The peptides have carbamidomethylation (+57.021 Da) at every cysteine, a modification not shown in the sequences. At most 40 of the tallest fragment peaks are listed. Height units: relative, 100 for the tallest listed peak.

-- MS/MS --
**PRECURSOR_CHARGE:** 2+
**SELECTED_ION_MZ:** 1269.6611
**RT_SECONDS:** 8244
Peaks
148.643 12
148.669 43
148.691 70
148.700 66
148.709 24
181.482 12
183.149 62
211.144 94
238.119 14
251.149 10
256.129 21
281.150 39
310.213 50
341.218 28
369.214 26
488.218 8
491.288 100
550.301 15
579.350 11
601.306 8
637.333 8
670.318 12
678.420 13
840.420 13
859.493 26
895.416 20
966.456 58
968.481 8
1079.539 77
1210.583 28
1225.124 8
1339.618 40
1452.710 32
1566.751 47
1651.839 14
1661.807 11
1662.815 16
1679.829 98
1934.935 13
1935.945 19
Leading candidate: HLEGLSEEAIMELNLPTGIPIVY, probability 99%
Modifications: none; Mass error: -0.4 ppm; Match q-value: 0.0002; Protein match: Phosphoglycerate mutase 1 (PGAM1, P18669); Measured neutral mass: 2537.308 Da
Matched peaks:
y2+ 281.15
y4+ 491.29
y8+ 859.49
b2+ 251.15
b5+ 550.30
b6+ 637.33
b8+ 895.42
b9+ 966.46
b10+ 1079.54
b11+ 1210.58
b12+ 1339.62
b12++ 670.32
b13+ 1452.71
b14+ 1566.75
b15+ 1679.83
b15++ 840.42
b18+ 1934.94
b15-H2O+ 1661.81
b15-NH3+ 1662.82
a15+ 1651.84
int(LP-CO) 183.15
int(LP) 211.14
int(PTG-H2O) 238.12
int(PTG) 256.13
int(PIV) 310.21
int(LNL) 341.22
int(LPTG) 369.21
int(MELN) 488.22
int(PTGIPI) 579.35
b18+ iso1 1935.95

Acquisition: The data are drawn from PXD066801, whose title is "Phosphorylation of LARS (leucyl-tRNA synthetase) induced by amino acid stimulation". Sample species: Homo sapiens. The study asks which post-translational modifications leucyl-tRNA synthetase (LARS) acquires when cells are stimulated with amino acids, linked to its lysosomal, mTORC1-activating role. FLAG-tagged LARS expressed in HEK293T cells was affinity-purified after 24 h amino acid starvation or after 1 h amino acid restimulation, and the LARS gel band was analysed for phosphorylation. The sample: strain: HEK293T; material: cells; genotype: overexpression of FLAG-tagged LARS; extract: anti-FLAG affinity purification, in-gel digest of LARS band. Peptides were produced with trypsin as the protease. Which instrument? Orbitrap Eclipse.